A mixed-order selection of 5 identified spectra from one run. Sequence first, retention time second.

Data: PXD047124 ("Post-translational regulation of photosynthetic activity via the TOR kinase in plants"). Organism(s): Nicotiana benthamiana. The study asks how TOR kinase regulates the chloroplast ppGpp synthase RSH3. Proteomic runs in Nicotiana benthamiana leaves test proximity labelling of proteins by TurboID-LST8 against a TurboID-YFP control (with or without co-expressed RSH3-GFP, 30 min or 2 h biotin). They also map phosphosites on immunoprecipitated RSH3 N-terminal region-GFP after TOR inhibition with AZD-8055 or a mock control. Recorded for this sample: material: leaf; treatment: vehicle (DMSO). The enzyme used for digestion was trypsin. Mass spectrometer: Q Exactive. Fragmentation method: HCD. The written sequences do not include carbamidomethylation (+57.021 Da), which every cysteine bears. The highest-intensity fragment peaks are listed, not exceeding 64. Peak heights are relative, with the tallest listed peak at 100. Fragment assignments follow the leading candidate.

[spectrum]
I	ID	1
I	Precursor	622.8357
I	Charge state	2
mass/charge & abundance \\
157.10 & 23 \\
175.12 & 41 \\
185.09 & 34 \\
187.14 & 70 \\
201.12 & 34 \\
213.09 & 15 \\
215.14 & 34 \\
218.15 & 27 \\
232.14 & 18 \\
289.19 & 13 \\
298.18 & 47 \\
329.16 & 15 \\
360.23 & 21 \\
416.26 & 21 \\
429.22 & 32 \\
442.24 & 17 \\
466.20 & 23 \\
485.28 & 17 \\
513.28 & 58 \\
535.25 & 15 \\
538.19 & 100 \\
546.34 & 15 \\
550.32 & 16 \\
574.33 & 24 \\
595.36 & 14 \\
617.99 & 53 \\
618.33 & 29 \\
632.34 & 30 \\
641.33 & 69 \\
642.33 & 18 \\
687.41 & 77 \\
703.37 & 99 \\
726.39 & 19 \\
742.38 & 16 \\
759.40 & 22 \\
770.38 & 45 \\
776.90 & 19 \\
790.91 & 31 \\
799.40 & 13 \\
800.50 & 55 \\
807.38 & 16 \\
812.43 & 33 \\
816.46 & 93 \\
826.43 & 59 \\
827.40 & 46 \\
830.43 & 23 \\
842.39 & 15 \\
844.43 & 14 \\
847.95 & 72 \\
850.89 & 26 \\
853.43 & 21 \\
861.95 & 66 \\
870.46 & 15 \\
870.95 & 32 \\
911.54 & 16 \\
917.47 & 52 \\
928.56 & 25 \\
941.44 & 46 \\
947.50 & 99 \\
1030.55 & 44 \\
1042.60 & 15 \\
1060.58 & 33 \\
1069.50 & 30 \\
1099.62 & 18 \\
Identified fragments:
157.10 a2
175.12 y1
185.09 b2
298.18 b3
416.26 y4
429.22 b4
513.28 y5-H2O
632.34 y6
703.37 y7
816.46 y8
947.50 y9
1060.58 y10
Candidates:
1) SPIMIATDVAAR [0.99]
Retention time: 26.1 min

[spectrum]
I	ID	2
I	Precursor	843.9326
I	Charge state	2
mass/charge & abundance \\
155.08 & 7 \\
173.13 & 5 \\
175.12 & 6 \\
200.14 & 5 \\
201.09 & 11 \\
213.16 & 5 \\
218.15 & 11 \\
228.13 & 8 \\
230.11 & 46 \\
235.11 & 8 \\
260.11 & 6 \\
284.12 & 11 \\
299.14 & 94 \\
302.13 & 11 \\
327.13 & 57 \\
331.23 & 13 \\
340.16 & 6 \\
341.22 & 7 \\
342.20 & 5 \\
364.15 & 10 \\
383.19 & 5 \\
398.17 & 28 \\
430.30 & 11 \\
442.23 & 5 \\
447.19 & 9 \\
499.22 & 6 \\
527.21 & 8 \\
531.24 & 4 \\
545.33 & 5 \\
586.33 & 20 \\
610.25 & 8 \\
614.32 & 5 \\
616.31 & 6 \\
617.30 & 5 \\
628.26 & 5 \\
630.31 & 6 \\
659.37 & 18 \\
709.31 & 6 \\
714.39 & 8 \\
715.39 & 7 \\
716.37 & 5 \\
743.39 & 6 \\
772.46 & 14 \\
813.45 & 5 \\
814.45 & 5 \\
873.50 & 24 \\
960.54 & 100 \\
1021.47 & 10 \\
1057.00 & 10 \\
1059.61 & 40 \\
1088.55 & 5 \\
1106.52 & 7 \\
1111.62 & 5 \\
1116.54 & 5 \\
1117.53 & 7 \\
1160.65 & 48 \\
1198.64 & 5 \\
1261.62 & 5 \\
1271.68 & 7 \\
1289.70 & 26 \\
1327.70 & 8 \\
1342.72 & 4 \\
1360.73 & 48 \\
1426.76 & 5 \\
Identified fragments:
200.14 y2-H2O
201.09 int. AE
213.16 int. VL
218.15 y2
228.13 int. LN
235.11 int. YA
284.12 int. AET-H2O
299.14 a2
302.13 int. AET
327.13 b2
331.23 y3
364.15 int. YAE
398.17 b3
430.30 y4
442.23 int. LNDV
499.22 a4
527.21 b4
545.33 y5
610.25 b5-H2O
628.26 b5
659.37 y6
709.31 b6-H2O
772.46 y7
873.50 y8
960.54 y9
1059.61 y10
1160.65 y11
1271.68 y12-H2O
1289.70 y12
1342.72 y13-H2O
1360.73 y13
Candidates:
1) YYAETVSTLNDVLAK [0.99]
Retention time: 33.8 min

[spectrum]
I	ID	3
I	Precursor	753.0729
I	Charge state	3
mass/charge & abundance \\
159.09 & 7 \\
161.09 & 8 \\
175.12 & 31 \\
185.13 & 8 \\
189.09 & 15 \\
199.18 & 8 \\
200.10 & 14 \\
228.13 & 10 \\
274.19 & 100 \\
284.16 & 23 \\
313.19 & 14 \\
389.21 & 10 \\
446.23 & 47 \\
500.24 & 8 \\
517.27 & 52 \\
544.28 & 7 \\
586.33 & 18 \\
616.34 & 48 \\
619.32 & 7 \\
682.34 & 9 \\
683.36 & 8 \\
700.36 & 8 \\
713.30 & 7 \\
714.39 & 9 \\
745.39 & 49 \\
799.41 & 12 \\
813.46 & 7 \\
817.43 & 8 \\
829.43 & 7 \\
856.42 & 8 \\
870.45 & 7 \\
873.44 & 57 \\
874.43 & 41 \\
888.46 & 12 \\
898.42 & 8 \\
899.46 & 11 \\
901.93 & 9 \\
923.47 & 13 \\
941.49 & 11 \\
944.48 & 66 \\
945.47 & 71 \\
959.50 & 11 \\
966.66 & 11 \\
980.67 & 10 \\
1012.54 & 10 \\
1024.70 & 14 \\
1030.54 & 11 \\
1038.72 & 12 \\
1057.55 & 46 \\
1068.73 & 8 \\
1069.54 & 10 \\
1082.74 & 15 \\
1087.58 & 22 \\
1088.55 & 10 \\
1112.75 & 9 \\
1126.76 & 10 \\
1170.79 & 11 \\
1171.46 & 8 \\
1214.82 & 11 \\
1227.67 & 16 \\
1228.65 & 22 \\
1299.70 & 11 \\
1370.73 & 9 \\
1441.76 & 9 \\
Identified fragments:
161.09 a2
175.12 y1
185.13 int. IA
189.09 b2
200.10 int. AQ
228.13 int. VAG
274.19 y2
284.16 b3-H2O
313.19 int. IAQ
389.21 y3
446.23 y4
500.24 b5-H2O
517.27 y5
616.34 y6
745.39 y7
799.41 b8-H2O
817.43 b8
856.42 y8-NH3
870.45 b9-H2O
873.44 y8
888.46 b9
941.49 b10-H2O
944.48 y9
959.50 b10
1030.54 b11
1057.55 y10
1069.54 b12-H2O
1227.67 y12
Candidates:
1) STLTDSLVAAAGIIAQEVAGDVR [0.99]
Retention time: 63.2 min

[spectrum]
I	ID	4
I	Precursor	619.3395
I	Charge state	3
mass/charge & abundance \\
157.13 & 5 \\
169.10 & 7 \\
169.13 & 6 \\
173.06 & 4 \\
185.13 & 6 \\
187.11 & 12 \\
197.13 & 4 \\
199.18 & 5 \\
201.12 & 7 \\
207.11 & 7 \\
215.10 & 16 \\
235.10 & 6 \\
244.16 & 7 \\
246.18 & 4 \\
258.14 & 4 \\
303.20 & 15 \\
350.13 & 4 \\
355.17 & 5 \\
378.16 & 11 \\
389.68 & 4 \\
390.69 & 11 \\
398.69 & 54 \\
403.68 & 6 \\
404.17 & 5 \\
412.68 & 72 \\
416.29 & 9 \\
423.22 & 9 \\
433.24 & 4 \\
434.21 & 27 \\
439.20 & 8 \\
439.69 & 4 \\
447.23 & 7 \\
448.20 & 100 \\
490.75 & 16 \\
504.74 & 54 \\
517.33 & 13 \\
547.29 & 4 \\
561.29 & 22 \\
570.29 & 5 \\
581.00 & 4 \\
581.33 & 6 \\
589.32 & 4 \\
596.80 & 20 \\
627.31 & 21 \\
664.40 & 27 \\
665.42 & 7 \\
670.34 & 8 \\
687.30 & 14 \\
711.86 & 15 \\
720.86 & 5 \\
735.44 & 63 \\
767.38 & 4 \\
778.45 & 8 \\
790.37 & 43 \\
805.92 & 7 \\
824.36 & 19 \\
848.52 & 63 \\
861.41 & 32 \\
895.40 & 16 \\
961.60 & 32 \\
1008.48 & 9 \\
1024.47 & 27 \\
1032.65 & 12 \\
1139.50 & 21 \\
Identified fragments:
157.13 int. AL-CO
173.06 b2
185.13 int. AL
246.18 y2
303.20 y3
403.68 b7-H2O 2+
404.17 b7-NH3 2+
412.68 b7 2+
416.29 y4
439.20 b8-H2O 2+
439.69 b8-NH3 2+
448.20 b8 2+
504.74 b9 2+
517.33 y5
561.29 b10 2+
596.80 b11 2+
664.40 y6
670.34 b12 2+
687.30 b6
711.86 b13-H2O 2+
720.86 b13 2+
735.44 y7
778.45 y14 2+
805.92 b15 2+
824.36 b7
848.52 y8
895.40 b8
961.60 y9
1008.48 b9
1032.65 y10
Candidates:
1) DGQTREHALLAFTLGVK [0.99]
Retention time: 33.2 min

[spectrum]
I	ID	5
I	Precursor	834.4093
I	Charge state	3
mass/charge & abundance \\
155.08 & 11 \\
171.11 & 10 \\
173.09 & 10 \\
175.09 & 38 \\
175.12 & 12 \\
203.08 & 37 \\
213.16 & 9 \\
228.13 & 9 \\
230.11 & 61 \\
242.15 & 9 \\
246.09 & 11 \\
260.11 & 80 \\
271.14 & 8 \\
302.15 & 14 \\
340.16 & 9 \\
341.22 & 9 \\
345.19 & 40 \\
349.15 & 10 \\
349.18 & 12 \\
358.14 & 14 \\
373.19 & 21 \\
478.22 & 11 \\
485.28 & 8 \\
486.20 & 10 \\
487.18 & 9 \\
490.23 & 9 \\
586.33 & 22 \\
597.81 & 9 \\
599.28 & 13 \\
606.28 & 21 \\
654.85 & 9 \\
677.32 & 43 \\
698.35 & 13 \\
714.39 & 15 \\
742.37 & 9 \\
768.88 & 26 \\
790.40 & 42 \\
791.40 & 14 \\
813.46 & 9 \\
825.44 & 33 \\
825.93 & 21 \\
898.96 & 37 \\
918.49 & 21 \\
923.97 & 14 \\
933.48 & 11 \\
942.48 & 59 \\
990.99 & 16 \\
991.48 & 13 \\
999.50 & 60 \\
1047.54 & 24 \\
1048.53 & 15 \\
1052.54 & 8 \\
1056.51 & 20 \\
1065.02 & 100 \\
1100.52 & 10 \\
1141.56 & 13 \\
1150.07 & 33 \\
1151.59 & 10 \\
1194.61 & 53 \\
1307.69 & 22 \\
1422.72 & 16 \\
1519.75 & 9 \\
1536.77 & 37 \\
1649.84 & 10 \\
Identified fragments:
171.11 int. GI
175.09 a2
175.12 y1
203.08 b2
228.13 int. IN
246.09 int. MN
260.11 b3
302.15 int. MGI
345.19 a4
349.18 y3
373.19 b4
478.22 y4
490.23 int. FIND
597.81 y10 2+
606.28 y5
677.32 y6
768.88 y13 2+
790.40 y7
898.96 y15 2+
918.49 y8
933.48 y16-H2O 2+
942.48 y16 2+
990.99 y17-NH3 2+
999.50 y17 2+
1047.54 y9
1056.51 y18-NH3 2+
1065.02 y18 2+
1141.56 y20-NH3 2+
1150.07 y20 2+
1194.61 y10
1307.69 y11
1422.72 y12
1536.77 y13
1649.84 y14
Candidates:
1) AMGIMNSFINDIFEKLAQESSR [0.99]
Retention time: 57.7 min